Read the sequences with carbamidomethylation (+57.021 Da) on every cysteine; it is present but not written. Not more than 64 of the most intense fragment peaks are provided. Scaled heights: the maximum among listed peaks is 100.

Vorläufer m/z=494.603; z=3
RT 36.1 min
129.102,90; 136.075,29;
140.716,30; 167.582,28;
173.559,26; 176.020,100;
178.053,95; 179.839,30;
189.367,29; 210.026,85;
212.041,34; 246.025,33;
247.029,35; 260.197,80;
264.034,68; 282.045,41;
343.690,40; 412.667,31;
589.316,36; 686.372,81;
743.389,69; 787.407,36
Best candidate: NGTKPQLGPDVDLK (high)
Intensity explained: 35%
Backbone bonds with an ion: 4 of 13
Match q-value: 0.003
Measured neutral mass: 1480.787 Da
Assigned peaks: y1-H2O 129.10, y2 260.20, y6 2+ 343.69, y5 589.32, y6 686.37, y7 743.39

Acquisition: The digestion used trypsin. Fragmentation by HCD; spectra measured on Q Exactive.